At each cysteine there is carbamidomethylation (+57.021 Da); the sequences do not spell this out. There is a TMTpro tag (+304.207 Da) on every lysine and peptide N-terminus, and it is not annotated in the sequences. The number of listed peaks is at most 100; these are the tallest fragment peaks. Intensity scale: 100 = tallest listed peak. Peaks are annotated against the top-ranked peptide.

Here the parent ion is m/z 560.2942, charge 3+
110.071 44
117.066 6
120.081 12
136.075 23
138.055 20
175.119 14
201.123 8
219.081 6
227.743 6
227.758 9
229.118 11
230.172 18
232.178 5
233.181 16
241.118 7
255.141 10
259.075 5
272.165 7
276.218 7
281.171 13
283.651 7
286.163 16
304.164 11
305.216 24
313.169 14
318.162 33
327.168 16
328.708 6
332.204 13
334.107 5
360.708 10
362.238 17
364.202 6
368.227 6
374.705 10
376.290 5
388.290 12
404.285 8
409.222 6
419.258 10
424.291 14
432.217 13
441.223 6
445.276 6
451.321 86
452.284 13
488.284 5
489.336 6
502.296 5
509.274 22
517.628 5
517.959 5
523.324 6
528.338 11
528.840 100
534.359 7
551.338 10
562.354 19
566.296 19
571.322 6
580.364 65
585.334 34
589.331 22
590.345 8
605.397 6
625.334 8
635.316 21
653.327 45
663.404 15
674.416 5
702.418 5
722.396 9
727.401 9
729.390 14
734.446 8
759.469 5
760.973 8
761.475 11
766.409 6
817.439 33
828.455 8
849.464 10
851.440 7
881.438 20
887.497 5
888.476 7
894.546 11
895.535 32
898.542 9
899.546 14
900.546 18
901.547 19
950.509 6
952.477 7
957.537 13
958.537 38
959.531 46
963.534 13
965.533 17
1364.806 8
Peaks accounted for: 451.321 [y1], 580.364 [y2], 727.401 [y3], 364.202 [y3++], 362.238 [b1], 509.274 [b2], 566.296 [b3], 653.327 [b4], 766.409 [b5], 881.438 [b6], 952.477 [b7], 562.354 [y2-H2O], 663.404 [y3-CH4SO], 332.204 [y3-CH4SO++], 849.464 [y5-CH4SO], 445.276 [b2-CH4SO], 502.296 [b3-CH4SO], 589.331 [b4-CH4SO], 635.316 [b4-H2O], 702.418 [b5-CH4SO], 817.439 [b6-CH4SO], 888.476 [b7-CH4SO], 625.334 [a4], 334.107 [DAM[Oxidation] internal], 305.216 [whole tag]
Best candidate: GM[Oxidation]GSLDAM[Oxidation]EK
ID confidence: 99%
Other possibilities: none found
Modified residues: oxidation on M2 and oxidation on M8
Calculated mass: 1677.8563 Da
Matched intensity: 33%
Protein match: Inosine-5'-monophosphate dehydrogenase 1 (IMPDH1, P20839)
Position in protein: 413-422
Organism: Homo sapiens
Measured neutral mass: 1677.861 Da
Residues the ladder does not order: none

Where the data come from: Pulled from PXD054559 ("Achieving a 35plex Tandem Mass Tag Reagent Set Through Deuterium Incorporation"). The sample was sourced from Homo sapiens. The study extends TMTpro isobaric tagging to a 35-plex set by adding deuterium-containing reporter variants, normalising non-deuterated and deuterated channels as separate sub-plexes joined by a bridge channel. The approach was applied to compare protein expression between human cell lines and to a cysteine chemoproteomics experiment for compounds binding Pin1 cysteine-113. Sample conditions: material: cells. Proteolysis: trypsin. MS/MS fragmentation: HCD.